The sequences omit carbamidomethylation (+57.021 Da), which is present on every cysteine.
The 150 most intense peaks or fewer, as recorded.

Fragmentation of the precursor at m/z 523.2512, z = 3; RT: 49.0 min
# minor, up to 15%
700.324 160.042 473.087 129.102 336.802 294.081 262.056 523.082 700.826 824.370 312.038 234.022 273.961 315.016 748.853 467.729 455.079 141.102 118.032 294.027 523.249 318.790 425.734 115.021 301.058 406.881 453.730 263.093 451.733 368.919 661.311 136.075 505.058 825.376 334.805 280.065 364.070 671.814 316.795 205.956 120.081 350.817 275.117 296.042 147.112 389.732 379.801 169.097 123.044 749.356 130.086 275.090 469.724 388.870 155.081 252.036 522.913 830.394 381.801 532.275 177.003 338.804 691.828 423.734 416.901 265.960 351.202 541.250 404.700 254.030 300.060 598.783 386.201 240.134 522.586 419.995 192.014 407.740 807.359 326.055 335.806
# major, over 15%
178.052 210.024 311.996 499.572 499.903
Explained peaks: 147.112 y1 +K | 532.275 y4 +EQQ | 661.311 y5 +E | 824.370 y6 +Y | 671.814 y10 2+ | 700.324 y11 2+ +G | 748.853 y12 2+ +P | 499.572 y12 3+ | 169.097 b2 +AP | 129.102 y1-H2O | 130.086 y1-NH3 | 386.201 y3-NH3 | 467.729 y7-H2O 2+ | 141.102 a2 | 523.249 prec 3+ | 120.081 Imm-F | 136.075 Imm-Y | 499.903 y12 3+ M+1 | 700.826 y11 2+ M+1 | 749.356 y12 2+ M+1 | 825.376 y6 M+1
Sequences that fit:
* APGFNEKYEEQQK | probable, 90%
Mods: none
Theoretical neutral mass: 1566.7314 Da
Mass error: +0.2 ppm
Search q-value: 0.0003
Neutral mass: 1566.732 Da

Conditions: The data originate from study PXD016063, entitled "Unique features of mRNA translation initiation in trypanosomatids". Organisms in this study: Leishmania tarentolae and Trypanosoma cruzi strain CL Brener. Proteins precipitated with ammonium acetate in methanol, trypsin digested, analysed by nanoLC-MS/MS on a Q Exactive Plus with EASY-nLC 1000. Protein cleavage by trypsin.